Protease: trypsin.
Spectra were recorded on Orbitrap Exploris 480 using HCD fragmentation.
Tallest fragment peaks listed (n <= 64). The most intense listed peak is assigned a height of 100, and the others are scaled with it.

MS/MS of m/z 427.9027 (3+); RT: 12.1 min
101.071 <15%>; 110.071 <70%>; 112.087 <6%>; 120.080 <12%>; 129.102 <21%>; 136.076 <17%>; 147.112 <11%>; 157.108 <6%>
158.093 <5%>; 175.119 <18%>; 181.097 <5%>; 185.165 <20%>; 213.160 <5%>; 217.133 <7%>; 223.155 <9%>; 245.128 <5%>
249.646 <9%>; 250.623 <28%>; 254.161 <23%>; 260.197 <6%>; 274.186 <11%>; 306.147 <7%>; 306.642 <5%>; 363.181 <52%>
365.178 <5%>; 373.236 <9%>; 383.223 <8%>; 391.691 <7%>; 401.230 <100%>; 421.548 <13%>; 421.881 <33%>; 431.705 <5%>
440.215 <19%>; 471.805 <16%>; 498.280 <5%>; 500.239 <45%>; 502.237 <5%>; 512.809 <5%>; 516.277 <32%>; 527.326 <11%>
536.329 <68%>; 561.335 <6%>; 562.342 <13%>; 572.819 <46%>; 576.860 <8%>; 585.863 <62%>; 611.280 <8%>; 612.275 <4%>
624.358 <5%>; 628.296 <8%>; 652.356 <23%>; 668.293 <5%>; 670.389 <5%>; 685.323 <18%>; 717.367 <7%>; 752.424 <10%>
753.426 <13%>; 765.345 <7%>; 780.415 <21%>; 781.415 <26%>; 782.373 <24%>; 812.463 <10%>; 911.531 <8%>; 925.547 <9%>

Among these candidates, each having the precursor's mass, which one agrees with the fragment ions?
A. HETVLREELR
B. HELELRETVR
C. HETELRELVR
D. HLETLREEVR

Candidate D: HLETLREEVR. Matched b and y ion counts: 2 for A, 3 for B, 3 for C and 5 for D.

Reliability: 0.99
Peak assignments: 175.119 [y1] | 274.186 [y2] | 401.230 [y6^2] | 516.277 [y8^2] | 572.819 [y9^2] | 157.108 [y1-H2O] | 158.093 [y1-NH3] | 223.155 [a2] | 110.071 [imm. H] | 112.087 [imm. R-NH3]
Likely also present: RPFPPGQHGMR, 3+, precursor 427.22. Ions: 254.161 [b2] | 363.181 [y3] | 498.280 [b4] | 500.239 [y4] | 628.296 [y5] | 652.356 [b6] | 685.323 [y6] | 780.415 [b7] | 782.373 [y7]